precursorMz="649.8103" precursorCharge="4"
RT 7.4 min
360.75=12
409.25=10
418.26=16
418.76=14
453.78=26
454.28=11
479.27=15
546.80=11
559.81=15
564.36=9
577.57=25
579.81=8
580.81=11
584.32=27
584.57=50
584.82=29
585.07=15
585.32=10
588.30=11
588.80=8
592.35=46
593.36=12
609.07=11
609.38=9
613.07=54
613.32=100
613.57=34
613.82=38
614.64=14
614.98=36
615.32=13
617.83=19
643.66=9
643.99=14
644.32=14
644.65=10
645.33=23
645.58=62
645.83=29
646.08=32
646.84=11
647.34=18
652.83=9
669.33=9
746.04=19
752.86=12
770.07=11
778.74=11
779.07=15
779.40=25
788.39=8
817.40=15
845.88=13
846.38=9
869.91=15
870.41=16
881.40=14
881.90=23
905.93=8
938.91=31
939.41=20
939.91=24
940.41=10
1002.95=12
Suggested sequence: ARHNLKDAGEAEEGKRDKNDVDE
Confidence: high, 99%
Modifications: none
Elemental formula: C104H170N36O42
Precursor mass error: -5.9 ppm
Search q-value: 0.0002
From protein: S-arrestin (SAG, P10523)
Protein's organism: Homo sapiens
Precursor neutral mass: 2595.212 Da
Peak identities: 453.78 [b8(2+)], 479.27 [b4], 546.80 [b10(2+)], 592.35 [b5], 593.36 [b5 iso1], 645.58 [p-18(4+)], 652.83 [y11(2+)], 752.86 [y13(2+)], 845.88 [y15(2+)], 881.40 [y16(2+)], 938.91 [y17(2+)], 1002.95 [y18(2+)]

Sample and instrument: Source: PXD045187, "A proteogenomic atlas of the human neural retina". Sampled organism(s): Homo sapiens. Sample conditions: material: neural retina; clinical group: healthy (no visual impairment). Cleaved with chymotrypsin. MS/MS acquired on timsTOF Pro 2. The fragment scans are low resolution (about ±0.5 m/z).